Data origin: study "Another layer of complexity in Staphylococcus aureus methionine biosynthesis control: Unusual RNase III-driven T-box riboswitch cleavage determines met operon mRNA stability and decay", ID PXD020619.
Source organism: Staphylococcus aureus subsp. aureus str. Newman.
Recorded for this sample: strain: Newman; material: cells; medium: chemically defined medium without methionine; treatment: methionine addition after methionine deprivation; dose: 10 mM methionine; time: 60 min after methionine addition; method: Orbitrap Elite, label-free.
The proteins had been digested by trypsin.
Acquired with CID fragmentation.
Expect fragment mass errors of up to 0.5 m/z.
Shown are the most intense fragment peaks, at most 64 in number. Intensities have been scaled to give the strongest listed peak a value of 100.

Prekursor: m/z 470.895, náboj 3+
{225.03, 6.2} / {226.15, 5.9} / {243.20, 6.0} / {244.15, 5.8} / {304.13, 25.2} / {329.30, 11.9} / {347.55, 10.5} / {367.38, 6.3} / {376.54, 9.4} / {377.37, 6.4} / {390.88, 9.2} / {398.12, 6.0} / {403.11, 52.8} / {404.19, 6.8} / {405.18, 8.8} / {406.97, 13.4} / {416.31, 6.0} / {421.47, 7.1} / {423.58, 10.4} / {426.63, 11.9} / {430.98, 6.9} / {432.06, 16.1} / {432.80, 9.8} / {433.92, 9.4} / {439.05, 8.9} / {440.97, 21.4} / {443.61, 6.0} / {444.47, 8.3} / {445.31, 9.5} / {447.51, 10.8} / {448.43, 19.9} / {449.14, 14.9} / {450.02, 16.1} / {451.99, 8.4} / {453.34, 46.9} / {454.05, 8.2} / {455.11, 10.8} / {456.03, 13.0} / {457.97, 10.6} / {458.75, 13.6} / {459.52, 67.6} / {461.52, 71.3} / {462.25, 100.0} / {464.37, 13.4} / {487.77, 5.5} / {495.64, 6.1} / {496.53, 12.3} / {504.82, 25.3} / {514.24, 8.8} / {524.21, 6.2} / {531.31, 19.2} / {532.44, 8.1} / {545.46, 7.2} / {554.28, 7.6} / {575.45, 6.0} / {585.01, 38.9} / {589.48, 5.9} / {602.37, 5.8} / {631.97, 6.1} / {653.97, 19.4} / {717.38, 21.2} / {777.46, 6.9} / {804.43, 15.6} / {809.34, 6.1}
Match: NQNHLSDAQVER (confidence 0.99)
Molecular formula: C56H91N21O22 | Calculated monoisotopic mass: 1409.6648 Da | Bond coverage: 8 of 11 | Protein: site-specific DNA-methyltransferase (adenine-specific) (hsdM, A0A0H3K971) | Protein positions: 487-498 | Residues whose order the peaks leave open: N1-Q2, N3-H4, E11-R12
What each peak is:
| m/z | ion |
|---|---|
| 531.31 | y4 |
| 602.37 | y5 |
| 717.38 | y6 |
| 804.43 | y7 |
| 459.52 | y8++ |
| 585.01 | y10++ |
| 243.20 | b2 |
| 809.34 | b7 |
| 405.18 | b7++ |
| 440.97 | b8++ |
| 504.82 | b9++ |
| 554.28 | b10++ |
| 514.24 | y4-NH3 |
| 225.03 | b2-H2O |
| 304.13 | y2 or b5++ |
| 403.11 | y3 or y7++ |
| 532.44 | y4 iso1 |